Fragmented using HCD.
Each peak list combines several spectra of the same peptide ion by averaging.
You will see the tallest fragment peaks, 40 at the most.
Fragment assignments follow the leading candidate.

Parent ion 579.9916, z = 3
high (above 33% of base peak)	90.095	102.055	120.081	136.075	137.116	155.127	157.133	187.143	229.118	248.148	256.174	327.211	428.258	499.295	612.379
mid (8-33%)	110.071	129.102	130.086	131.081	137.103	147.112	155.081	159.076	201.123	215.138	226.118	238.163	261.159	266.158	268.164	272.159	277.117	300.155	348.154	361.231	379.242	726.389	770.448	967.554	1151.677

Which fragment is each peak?
155.127 -> y1+ +K[+8.0142] | 256.174 -> y2+ +T | 327.211 -> y3+ +A | 428.258 -> y4+ +T | 499.295 -> y5+ +A | 612.379 -> y6+ +L | 770.448 -> y8+ +SA | 266.158 -> b2+ +EK[+8.0142] | 379.242 -> b3+ +I | 726.389 -> b6+ +FEA | 137.116 -> y1-H2O+ | 248.148 -> b2-H2O+ | 361.231 -> b3-H2O+ | 102.055 -> a1+ | 238.163 -> a2+ | 131.081 -> internal-SA-CO | 159.076 -> internal-SA | 261.159 -> internal-IF | 272.159 -> internal-SAL | 277.117 -> internal-FE | 348.154 -> internal-FEA

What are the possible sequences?
EK[+8.0142]IFEALESALATATK[+8.0142] 99%

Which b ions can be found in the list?
b2, b3 and b6.